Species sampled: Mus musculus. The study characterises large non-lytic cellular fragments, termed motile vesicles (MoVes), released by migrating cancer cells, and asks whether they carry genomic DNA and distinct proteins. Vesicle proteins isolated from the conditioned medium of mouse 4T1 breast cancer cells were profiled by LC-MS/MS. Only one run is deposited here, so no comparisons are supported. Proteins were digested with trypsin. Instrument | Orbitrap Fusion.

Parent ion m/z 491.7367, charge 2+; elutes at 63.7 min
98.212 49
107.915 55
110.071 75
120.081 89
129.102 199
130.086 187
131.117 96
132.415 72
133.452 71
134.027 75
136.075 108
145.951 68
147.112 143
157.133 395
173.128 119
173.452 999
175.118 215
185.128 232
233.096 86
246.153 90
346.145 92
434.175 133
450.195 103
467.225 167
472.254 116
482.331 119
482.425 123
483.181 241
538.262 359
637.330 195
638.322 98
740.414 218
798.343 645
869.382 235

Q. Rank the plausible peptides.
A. LAC[Carboxymethyl]VAYER
Chance of being right: 0.99

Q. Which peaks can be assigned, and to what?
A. y6 798.343 | a2 157.133 | y4 538.262 | y7 869.382 | b2 185.128 | y1 175.118 | y5 637.330 | y3 467.225 | Imm-Y 136.075 | y3-NH3 450.195 | b3 346.145

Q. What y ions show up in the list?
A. y1, y3, y4, y5, y6 and y7.

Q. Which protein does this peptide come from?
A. Clathrin heavy chain 1 (Cltc, Q68FD5), residues 916 to 923; number of other genes with the same peptide: 1.

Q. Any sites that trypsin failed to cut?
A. Missed cleavages: none.